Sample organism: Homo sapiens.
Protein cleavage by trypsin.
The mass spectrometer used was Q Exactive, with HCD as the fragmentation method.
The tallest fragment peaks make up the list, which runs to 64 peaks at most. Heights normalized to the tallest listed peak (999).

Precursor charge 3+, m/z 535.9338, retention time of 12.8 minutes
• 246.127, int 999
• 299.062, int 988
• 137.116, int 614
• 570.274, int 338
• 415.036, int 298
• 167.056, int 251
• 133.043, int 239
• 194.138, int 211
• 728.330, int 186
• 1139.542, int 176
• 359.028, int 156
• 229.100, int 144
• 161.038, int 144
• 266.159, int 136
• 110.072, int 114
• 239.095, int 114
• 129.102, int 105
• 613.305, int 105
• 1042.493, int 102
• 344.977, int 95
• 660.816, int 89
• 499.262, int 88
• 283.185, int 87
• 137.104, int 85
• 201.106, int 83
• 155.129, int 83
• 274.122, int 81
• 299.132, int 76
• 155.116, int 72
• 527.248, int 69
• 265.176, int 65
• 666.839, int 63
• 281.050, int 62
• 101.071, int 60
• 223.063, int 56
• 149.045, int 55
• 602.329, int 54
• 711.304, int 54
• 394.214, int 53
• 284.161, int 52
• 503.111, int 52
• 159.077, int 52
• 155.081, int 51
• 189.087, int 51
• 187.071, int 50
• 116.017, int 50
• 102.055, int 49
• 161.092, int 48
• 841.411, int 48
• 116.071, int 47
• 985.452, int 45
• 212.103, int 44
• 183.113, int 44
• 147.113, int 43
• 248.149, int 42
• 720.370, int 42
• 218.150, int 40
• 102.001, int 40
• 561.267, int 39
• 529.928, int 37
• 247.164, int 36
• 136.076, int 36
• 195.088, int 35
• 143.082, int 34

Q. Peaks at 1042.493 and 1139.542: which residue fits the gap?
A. The gap comes to 97.049. The residue that fits is proline (P), residue mass 97.053.

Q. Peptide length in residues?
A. Number of residues: 15.

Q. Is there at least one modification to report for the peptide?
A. Yes, namely carbamidomethylation on C1, a heavy SILAC label on K4 and a heavy SILAC label on K15.

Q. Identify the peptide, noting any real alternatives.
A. C(+57.02)IGK(+8.01)PGGSLDNSEQK(+8.01) - 99%

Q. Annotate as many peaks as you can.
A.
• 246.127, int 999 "a2"
• 299.062, int 988 "n/a"
• 137.116, int 614 "y1-H2O"
• 570.274, int 338 "y11^2"
• 415.036, int 298 "n/a"
• 167.056, int 251 "n/a"
• 133.043, int 239 "a1"
• 194.138, int 211 "n/a"
• 728.330, int 186 "y6"
• 1139.542, int 176 "y11"
• 359.028, int 156 "n/a"
• 229.100, int 144 "n/a"
• 161.038, int 144 "n/a"
• 266.159, int 136 "y2-NH3"
• 110.072, int 114 "n/a"
• 239.095, int 114 "n/a"
• 129.102, int 105 "n/a"
• 613.305, int 105 "y5"
• 1042.493, int 102 "y10"
• 344.977, int 95 "n/a"
• 660.816, int 89 "n/a"
• 499.262, int 88 "y4"
• 283.185, int 87 "y2"
• 137.104, int 85 "n/a"
• 201.106, int 83 "n/a"
• 155.129, int 83 "y1"
• 274.122, int 81 "b2"
• 299.132, int 76 "n/a"
• 155.116, int 72 "n/a"
• 527.248, int 69 "internal PGGSLD"
• 265.176, int 65 "y2-H2O"
• 666.839, int 63 "y13^2"
• 281.050, int 62 "n/a"
• 101.071, int 60 "imm. Q"
• 223.063, int 56 "n/a"
• 149.045, int 55 "n/a"
• 602.329, int 54 "n/a"
• 711.304, int 54 "y6-NH3"
• 394.214, int 53 "y3-H2O"
• 284.161, int 52 "n/a"
• 503.111, int 52 "n/a"
• 159.077, int 52 "n/a"
• 155.081, int 51 "n/a"
• 189.087, int 51 "n/a"
• 187.071, int 50 "n/a"
• 116.017, int 50 "n/a"
• 102.055, int 49 "imm. E"
• 161.092, int 48 "n/a"
• 841.411, int 48 "y7"
• 116.071, int 47 "n/a"
• 985.452, int 45 "n/a"
• 212.103, int 44 "internal PGG"
• 183.113, int 44 "n/a"
• 147.113, int 43 "n/a"
• 248.149, int 42 "n/a"
• 720.370, int 42 "n/a"
• 218.150, int 40 "n/a"
• 102.001, int 40 "n/a"
• 561.267, int 39 "y11-H2O^2"
• 529.928, int 37 "precursor-H2O^3"
• 247.164, int 36 "n/a"
• 136.076, int 36 "n/a"
• 195.088, int 35 "n/a"
• 143.082, int 34 "n/a"